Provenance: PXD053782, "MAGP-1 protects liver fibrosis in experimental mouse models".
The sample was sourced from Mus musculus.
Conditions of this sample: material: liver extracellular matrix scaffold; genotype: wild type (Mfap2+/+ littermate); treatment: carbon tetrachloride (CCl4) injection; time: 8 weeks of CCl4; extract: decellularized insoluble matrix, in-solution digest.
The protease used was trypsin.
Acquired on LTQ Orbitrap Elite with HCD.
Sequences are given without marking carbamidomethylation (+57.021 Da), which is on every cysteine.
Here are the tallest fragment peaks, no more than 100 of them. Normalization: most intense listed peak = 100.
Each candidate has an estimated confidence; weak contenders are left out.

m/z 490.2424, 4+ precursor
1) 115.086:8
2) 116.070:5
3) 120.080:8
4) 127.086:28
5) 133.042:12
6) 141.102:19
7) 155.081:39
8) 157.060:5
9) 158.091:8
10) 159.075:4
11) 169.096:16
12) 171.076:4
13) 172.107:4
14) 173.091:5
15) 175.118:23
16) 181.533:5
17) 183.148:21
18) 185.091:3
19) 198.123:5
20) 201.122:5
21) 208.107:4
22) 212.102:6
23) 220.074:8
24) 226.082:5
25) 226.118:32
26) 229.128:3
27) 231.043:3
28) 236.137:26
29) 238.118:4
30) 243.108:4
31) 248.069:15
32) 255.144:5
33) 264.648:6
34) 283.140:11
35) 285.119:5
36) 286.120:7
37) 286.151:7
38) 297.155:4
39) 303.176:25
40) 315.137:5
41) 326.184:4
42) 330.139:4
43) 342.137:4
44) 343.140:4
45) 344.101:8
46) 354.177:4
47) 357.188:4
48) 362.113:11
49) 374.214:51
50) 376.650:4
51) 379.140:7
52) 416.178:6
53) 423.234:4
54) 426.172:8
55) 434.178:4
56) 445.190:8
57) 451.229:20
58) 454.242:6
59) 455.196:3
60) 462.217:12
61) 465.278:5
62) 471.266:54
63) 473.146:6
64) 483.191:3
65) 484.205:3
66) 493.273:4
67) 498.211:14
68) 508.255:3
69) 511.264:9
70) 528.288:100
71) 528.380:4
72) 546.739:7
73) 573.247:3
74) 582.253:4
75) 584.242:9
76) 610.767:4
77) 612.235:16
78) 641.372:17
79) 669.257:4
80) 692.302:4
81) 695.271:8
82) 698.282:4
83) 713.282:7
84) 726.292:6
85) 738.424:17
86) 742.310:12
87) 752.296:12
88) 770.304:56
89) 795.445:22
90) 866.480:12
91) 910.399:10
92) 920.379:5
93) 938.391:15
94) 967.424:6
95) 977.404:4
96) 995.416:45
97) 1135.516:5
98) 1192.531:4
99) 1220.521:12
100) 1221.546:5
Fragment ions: y1 = 175.118, y3 = 303.176, y4 = 374.214, y5 = 471.266, y5++ = 236.137, y6 = 528.288, y6++ = 264.648, y7 = 641.372, y8 = 738.424, y9 = 795.445, y10 = 866.480, b4 = 426.172, b5 = 483.191, b6 = 612.235, b7 = 713.282, b8 = 770.304, b9++ = 434.178, b10 = 938.391, b11 = 995.416, b11++ = 498.211, b12++ = 546.739, b13++ = 582.253, b14 = 1220.521, b14++ = 610.767, y1-NH3 = 158.091, y2-NH3 = 229.128, y3-NH3 = 286.151, y4-NH3 = 357.188, y5-NH3 = 454.242, y6-NH3 = 511.264, b7-H2O = 695.271, b8-H2O = 752.296, b8-H2O++ = 376.650, b10-H2O = 920.379, b11-H2O = 977.404, b13-H2O++ = 573.247, a5 = 455.196, a6 = 584.242, a8 = 742.310, a10 = 910.399, a11 = 967.424, a14 = 1192.531, GP-CO internal = 127.086, PA-CO internal = 141.102, GP internal = 155.081, TG internal = 159.075, PA internal = 169.096, GPA internal = 226.118, GPAG internal = 283.140, AGPA internal = 297.155, PAGPAG internal = 451.229, PAGPIG internal = 493.273
Peptide call: N[Ammonia-loss]GDRGETGPAGPAGPIGPAGAR
Confidence in the match: 70%
Runners-up: another sequence or form (30%)